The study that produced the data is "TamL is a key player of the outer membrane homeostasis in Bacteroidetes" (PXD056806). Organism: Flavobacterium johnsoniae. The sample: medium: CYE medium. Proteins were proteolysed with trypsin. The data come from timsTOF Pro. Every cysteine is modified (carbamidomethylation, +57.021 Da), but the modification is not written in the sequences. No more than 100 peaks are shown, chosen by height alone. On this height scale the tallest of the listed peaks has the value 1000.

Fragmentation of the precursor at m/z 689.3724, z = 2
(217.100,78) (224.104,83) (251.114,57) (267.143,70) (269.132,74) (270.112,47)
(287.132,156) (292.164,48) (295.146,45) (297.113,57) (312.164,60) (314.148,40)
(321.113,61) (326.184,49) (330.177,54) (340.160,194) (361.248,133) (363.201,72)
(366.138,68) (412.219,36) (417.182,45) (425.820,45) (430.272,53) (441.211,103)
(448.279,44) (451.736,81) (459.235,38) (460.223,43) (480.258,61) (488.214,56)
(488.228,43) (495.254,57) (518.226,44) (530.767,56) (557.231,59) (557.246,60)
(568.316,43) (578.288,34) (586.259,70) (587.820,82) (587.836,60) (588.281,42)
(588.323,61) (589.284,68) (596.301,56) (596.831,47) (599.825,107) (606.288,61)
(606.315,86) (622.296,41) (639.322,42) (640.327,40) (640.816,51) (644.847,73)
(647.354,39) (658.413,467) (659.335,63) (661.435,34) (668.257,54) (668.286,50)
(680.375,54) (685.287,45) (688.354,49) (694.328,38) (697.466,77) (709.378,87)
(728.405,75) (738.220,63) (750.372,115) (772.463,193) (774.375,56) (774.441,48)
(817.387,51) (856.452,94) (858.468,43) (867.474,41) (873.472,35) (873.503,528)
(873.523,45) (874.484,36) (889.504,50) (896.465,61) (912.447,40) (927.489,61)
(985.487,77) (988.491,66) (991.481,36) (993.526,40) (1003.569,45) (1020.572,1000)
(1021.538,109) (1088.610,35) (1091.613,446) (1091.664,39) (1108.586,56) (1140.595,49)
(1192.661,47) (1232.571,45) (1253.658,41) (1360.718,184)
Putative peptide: ANTAFTNPISTLK
P(correct): 99%
Chemical formula: C61H100N16O20 | Calculated mass: 1376.7300 Da | Error: +0.2 ppm | Matched intensity: 47% | Bond coverage: 9 of 12 | Order not fixed by the main ion series: A1-N2, T11-K13
Annotated peaks: 270.112 [b3-NH3]; 287.132 [b3]; 340.160 [b4-H2O]; 361.248 [y3]; 412.219 [int NPIS]; 430.272 [y4-H2O]; 448.279 [y4]; 460.223 [int FTNP]; 488.214 [b5-NH3]; 587.820 [y11-H2O++]; 588.281 [b6-H2O]; 588.323 [y11-H2O++ iso1]; 596.831 [y11++]; 606.288 [b6]; 644.847 [y12-H2O++]; 658.413 [y6]; 680.375 [precursor-H2O++]; 772.463 [y7]; 817.387 [b8]; 873.503 [y8]; 912.447 [b9-H2O]; 1020.572 [y9]; 1091.613 [y10]; 1192.661 [y11]